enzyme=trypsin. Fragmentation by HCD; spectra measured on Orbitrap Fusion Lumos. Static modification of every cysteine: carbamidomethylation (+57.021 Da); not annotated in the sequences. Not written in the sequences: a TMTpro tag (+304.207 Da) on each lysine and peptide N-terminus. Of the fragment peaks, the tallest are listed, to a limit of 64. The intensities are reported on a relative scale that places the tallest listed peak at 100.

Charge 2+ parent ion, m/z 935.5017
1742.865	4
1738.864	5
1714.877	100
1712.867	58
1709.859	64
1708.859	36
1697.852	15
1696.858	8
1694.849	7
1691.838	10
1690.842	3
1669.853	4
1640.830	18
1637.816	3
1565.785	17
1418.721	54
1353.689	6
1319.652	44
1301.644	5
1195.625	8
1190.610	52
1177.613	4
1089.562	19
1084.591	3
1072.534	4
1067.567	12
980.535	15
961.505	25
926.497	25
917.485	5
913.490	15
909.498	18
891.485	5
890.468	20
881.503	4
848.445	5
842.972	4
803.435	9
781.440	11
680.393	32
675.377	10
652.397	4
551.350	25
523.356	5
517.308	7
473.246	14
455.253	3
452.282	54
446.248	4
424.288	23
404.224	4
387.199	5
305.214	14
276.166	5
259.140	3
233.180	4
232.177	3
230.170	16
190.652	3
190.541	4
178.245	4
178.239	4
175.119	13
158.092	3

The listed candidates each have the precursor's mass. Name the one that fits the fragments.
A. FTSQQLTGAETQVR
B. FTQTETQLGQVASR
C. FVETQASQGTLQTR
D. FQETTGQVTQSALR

C
The b and y ion matches total 3 for A, 3 for B, 21 for C and 5 for D.

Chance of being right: 99%
Marked peaks:
y13: 1418.721
b1: 452.282
y11: 1190.610
y12: 1319.652
b3: 680.393
b2: 551.350
parent-H2O 2+: 926.497
y9: 961.505
a1: 424.288
y8: 890.468
y10: 1089.562
b5: 909.498
b6: 980.535
intact tag: 305.214
y1: 175.119
b7: 1067.567
b4: 781.440
y6: 675.377
y7: 803.435
b8: 1195.625
y4: 517.308
b10: 1353.689
y12-H2O: 1301.644
a2: 523.356
y2: 276.166
y3-NH3: 387.199
b5-H2O: 891.485
a5: 881.503
b8-H2O: 1177.613
y10-NH3: 1072.534
y3: 404.224
a3: 652.397
y1-NH3: 158.092
y2-NH3: 259.140